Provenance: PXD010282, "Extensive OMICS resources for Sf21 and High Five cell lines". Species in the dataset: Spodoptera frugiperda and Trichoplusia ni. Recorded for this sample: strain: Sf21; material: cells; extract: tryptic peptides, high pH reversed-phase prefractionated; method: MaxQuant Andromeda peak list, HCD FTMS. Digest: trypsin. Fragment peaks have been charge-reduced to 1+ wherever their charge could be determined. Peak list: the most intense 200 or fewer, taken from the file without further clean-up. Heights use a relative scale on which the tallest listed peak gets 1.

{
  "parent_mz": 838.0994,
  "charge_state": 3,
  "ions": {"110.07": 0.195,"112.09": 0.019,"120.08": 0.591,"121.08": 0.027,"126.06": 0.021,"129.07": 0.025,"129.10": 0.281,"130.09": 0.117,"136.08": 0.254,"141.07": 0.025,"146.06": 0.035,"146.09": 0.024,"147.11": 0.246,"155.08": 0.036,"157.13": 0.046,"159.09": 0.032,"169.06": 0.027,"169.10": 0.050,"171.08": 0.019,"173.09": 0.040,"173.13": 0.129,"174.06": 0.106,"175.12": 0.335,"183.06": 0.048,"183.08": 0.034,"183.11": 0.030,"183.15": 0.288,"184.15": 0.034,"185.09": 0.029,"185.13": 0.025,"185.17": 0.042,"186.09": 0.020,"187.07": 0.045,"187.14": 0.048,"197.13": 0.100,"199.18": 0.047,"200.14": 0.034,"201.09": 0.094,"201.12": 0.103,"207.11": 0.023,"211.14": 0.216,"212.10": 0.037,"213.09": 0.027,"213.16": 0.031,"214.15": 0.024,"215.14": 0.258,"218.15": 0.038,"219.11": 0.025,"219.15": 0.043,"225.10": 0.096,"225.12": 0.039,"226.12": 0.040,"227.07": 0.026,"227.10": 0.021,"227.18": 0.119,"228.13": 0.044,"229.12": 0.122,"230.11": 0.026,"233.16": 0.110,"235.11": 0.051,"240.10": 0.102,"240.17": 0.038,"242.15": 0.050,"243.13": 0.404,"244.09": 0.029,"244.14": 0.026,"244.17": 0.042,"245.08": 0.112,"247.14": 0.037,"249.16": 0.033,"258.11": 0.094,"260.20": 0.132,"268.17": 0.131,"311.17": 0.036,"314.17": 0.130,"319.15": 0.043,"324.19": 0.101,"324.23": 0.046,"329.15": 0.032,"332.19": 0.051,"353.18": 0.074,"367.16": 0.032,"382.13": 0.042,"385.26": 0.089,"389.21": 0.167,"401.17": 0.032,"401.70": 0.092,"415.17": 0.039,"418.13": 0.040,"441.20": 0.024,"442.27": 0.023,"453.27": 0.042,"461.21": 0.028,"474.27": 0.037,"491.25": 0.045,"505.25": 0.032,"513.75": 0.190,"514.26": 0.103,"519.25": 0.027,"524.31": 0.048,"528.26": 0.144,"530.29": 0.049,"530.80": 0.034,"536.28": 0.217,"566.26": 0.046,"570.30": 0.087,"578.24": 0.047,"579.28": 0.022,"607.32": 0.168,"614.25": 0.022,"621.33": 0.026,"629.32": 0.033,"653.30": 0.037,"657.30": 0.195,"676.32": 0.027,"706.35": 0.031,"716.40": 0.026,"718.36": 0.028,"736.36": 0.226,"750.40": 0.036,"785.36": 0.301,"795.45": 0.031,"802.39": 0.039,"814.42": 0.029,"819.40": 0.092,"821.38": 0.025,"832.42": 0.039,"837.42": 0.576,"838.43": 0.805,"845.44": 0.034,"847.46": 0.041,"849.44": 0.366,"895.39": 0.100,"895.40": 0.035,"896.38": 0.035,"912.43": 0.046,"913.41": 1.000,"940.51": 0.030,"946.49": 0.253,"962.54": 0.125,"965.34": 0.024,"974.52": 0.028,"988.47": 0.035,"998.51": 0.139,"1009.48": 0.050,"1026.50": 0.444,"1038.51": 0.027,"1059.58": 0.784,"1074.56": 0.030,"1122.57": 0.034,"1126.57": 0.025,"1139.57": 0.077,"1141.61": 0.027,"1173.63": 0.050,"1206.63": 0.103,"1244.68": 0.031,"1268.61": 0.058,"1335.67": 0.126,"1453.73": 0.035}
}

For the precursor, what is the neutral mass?
(m/z − 1.00728) × 3 = 2511.276 Da.

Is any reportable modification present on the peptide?
Yes. Mods: oxidation to kynurenine on W3.

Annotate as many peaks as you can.
y1+ (147.11), y2+ (218.15), y3+ (332.19), y4+ (389.21), y5+ (536.28), y6+ (607.32), y7+ (736.36), y8+ (849.44), y9+ (962.54), y10+ (1059.58), y10++ (530.29), y11+ (1173.63), y12+ (1244.68), b2+ (225.10), b3+ (415.17), b4+ (528.26), b5+ (657.30), b5++ (329.15), b6+ (785.36), b7+ (913.41), b8+ (1026.50), b8++ (513.75), b9+ (1139.57), b9++ (570.30), b10+ (1268.61), b12+ (1453.73), b14++ (832.42), y1-H2O+ (129.10), y1-NH3+ (130.09), y2-H2O+ (200.14), y2-NH3+ (201.12), y7-H2O+ (718.36), b7-H2O+ (895.40), b7-NH3+ (896.38), b8-NH3+ (1009.48), b8-NH3++ (505.25), b9-NH3+ (1122.57), a8+ (998.51), int. EA-CO (173.09), int. EA-H2O (183.08), int. PI-CO (183.15), int. AN (186.09), int. IL-CO (199.18), int. EA (201.09), int. PI (211.14), int. NP (212.10), int. QI-CO (214.15), int. IE-CO (215.14), int. AF (219.11), int. IE-H2O (225.12), int. IL (227.18), int. EQ-CO (230.11), int. EQ-H2O (240.10), int. QI (242.15), int. IE (243.13), int. EQ (258.11), int. LEA (314.17), int. PIL (324.23), int. PILE (453.27), int. PILEA (524.31), H immonium (110.07), F immonium (120.08), W immonium (159.09), F immonium 13C (121.08), int. PI-CO 13C (184.15), int. IE 13C (244.14)

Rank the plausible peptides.
HSW(kyn)IEQQILEANPILEAFGNAK (confidence 90%)

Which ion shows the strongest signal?
Assignment for m/z 913.41: b7+, i.e. the first 7 residues (HSWIEQQ), charge 1+.

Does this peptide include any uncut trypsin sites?
The peptide contains none.

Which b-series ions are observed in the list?
b2, b3, b4, b5, b6, b7, b8, b9, b10, b12 and b14.